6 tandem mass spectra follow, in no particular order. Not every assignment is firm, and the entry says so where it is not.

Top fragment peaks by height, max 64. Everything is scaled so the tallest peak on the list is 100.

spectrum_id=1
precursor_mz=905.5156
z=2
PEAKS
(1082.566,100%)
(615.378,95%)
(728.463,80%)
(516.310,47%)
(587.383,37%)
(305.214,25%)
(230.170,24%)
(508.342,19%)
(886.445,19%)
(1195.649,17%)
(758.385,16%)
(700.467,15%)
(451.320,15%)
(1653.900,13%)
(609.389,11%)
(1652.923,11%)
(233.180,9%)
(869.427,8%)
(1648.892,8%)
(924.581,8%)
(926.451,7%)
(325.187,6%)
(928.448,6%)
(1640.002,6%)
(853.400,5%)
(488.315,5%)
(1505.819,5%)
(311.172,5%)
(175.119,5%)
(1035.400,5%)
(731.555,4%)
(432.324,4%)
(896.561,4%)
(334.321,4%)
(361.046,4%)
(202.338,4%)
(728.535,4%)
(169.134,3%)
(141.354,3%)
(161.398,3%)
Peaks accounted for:
451.320  y1
508.342  y2
609.389  y3
758.385  y4
886.445  y5
1082.566  y7
1195.649  y8
516.310  b2
615.378  b3
728.463  b4
924.581  b6
488.315  a2
587.383  a3
700.467  a4
325.187  internal PVQ
305.214  whole tag
Proposed peptide: [+304.2071]-PNVLPVQC[+45.9877]TGK[+304.2071]
Chance of being right: 0.90
Competing matches: none in contention

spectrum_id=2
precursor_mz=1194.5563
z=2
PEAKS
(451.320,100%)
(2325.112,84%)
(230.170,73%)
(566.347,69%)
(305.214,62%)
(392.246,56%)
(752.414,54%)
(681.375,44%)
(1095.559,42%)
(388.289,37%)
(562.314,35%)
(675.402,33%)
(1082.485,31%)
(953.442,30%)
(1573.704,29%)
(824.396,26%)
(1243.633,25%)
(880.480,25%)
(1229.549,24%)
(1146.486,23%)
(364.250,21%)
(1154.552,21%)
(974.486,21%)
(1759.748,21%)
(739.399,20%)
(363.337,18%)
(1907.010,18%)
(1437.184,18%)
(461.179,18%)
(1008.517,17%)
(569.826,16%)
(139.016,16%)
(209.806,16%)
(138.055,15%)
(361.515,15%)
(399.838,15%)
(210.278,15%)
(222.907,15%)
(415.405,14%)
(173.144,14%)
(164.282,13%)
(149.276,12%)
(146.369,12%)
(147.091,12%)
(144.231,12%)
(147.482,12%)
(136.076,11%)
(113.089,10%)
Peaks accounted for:
451.320  y1
566.347  y2
681.375  y3
752.414  y4
880.480  y5
1008.517  y6
1095.559  y7
392.246  b1
739.399  b4
1146.486  b7
562.314  b3-CH4SO
675.402  b4-CH4SO
824.396  b5-CH4SO
953.442  b6-CH4SO
1082.485  b7-CH4SO
1229.549  b8-CH4SO
364.250  a1
305.214  whole tag
Proposed peptide: [+304.2071]-SM[+15.9949]SIC[+45.9877]EEFSQQADDK[+304.2071]
Chance of being right: 0.90
Competing matches: none in contention

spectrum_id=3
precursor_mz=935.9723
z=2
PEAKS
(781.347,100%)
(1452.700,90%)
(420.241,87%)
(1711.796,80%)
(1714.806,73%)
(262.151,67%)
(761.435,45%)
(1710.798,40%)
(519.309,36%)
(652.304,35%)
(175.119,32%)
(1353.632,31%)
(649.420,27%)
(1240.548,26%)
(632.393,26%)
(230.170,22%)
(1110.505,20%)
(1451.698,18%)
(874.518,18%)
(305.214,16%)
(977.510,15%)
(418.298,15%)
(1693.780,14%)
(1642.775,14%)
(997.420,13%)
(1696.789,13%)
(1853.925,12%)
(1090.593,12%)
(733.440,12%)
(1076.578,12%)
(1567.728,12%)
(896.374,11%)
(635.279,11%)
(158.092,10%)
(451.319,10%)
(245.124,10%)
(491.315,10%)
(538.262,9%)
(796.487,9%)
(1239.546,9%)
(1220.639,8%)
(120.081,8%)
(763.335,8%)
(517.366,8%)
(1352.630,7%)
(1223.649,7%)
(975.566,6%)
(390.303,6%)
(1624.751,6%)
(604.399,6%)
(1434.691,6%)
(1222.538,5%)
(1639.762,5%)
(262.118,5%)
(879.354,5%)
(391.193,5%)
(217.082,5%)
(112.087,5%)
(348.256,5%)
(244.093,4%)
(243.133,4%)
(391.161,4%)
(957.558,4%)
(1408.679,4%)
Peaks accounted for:
175.119  y1
262.151  y2
391.193  y3
538.262  y4
652.304  y5
781.347  y6
896.374  y7
997.420  y8
1110.505  y9
1239.546  y10
1352.630  y11
1451.698  y12
420.241  b1
519.309  b2
632.393  b3
761.435  b4
874.518  b5
975.566  b6
1090.593  b7
158.092  y1-NH3
245.124  y2-NH3
635.279  y5-NH3
763.335  y6-H2O
879.354  y7-NH3
957.558  b6-H2O
491.315  a2
604.399  a3
733.440  a4
217.082  internal TD
243.133  internal LE
244.093  internal EN
262.118  internal NF
391.161  internal ENF
112.087  R-NH3 immonium
120.081  F immonium
305.214  whole tag
Proposed peptide: (+304.21)-DVLELTDENFESR
Chance of being right: 0.99
Competing matches: none in contention
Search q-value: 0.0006 | Specificity: one end was not made by the enzyme | Residues whose order the peaks leave open: none

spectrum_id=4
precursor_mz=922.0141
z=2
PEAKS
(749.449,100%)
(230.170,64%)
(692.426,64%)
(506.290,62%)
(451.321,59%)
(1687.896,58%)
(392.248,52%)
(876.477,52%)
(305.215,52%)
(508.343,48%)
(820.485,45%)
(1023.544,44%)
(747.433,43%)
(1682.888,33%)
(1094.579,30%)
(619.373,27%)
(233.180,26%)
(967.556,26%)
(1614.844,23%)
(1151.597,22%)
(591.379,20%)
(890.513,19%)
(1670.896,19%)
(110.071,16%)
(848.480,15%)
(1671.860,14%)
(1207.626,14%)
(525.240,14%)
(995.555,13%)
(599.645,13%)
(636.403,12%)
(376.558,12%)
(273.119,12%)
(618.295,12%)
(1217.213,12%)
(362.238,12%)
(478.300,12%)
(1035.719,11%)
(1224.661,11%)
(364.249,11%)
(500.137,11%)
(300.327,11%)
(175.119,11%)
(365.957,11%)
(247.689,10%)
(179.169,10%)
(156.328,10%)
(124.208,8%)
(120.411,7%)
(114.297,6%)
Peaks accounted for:
451.321  y1
508.343  y2
692.426  y4
749.449  y5
820.485  y6
967.556  y7
1224.661  y9
392.248  b1
506.290  b2
619.373  b3
747.433  b4
876.477  b5
1023.544  b6
1094.579  b7
1151.597  b8
1207.626  y9-NH3
364.249  a1
478.300  a2
591.379  a3
848.480  a5
995.555  a6
305.215  whole tag
Proposed peptide: (+304.21)-SNLQEFAGPSGK(+304.21)
Chance of being right: 0.99
Competing matches: none in contention
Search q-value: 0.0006 | Specificity: one end was not made by the enzyme | Residues whose order the peaks leave open: P9-S10

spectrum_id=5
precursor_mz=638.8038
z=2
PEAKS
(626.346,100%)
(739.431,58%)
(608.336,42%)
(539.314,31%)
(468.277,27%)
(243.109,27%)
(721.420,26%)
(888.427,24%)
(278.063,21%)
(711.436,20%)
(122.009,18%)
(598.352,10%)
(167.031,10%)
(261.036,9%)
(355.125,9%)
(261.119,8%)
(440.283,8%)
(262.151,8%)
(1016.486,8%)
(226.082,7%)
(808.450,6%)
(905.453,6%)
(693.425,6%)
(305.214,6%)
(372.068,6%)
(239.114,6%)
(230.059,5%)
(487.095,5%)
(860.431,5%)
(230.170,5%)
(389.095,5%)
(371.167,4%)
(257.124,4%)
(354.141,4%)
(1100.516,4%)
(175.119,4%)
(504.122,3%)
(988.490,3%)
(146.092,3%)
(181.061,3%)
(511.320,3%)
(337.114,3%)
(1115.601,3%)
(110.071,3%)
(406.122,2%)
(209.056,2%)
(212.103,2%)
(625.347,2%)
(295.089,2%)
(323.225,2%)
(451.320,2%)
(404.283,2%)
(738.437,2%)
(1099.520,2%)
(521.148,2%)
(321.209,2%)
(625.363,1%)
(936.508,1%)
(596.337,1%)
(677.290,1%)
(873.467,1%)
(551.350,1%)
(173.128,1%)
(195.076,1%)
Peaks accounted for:
261.119  y2
468.277  b1
539.314  b2
626.346  b3
739.431  b4
888.427  b5
1016.486  b6
243.109  y2-H2O
371.167  y3-H2O
521.148  y4-NH3
608.336  b3-H2O
721.420  b4-H2O
440.283  a1
511.320  a2
598.352  a3
711.436  a4
860.431  a5
988.490  a6
257.124  internal QQ
278.063  internal C[+45.9877]Q
406.122  internal C[+45.9877]QQ
305.214  whole tag
Proposed peptide: [+304.2071]-YASIC[+45.9877]QQN
Chance of being right: 0.80
Competing matches: none in contention

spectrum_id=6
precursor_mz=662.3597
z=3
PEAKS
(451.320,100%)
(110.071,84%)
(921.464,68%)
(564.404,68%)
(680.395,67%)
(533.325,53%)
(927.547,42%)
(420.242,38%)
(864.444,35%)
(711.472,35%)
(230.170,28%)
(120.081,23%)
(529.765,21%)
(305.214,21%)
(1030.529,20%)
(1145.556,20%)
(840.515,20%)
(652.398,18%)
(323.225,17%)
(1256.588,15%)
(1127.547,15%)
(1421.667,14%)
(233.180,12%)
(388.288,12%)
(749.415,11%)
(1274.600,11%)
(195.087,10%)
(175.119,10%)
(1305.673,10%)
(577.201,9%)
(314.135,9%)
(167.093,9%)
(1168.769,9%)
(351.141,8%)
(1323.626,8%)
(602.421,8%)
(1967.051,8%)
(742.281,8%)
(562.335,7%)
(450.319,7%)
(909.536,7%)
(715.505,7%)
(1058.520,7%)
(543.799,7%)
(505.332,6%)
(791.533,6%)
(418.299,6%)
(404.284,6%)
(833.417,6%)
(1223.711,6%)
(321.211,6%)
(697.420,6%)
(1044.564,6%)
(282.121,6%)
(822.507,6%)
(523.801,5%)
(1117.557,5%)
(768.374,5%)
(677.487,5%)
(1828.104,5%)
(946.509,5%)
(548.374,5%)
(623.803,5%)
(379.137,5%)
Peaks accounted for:
451.320  y1
564.404  y2
711.472  y3
840.515  y4
927.547  y5
1305.673  y9
420.242  b1
533.325  b2
680.395  b3
864.444  b5
921.464  b6
1058.520  b7
529.765  b7++
1145.556  b8
1274.600  b9
1421.667  b10
822.507  y4-H2O
909.536  y5-H2O
523.801  y6-H2O++
749.415  b4-H2O
1127.547  b8-H2O
1256.588  b9-H2O
505.332  a2
652.398  a3
1030.529  a7
1117.557  a8
167.093  internal GH-CO
195.087  internal GH
282.121  internal GHS
379.137  internal SD(-18.01)GH
110.071  H immonium
120.081  F immonium
305.214  whole tag
Proposed peptide: (+304.21)-DLFSD(-18.01)GHSEFLK(+304.21)
Chance of being right: 0.55
Competing matches: (+304.21)-DLFS(-18.01)DGHSEFLK(+304.21) 0.35
Localization is not certain.

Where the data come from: Sample source (organism): Mus musculus. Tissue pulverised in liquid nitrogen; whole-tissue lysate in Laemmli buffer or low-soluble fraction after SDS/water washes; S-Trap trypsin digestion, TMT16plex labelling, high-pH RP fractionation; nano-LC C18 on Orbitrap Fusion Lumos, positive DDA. Digestion of the proteins employed trypsin. MS instrument: Orbitrap Fusion Lumos.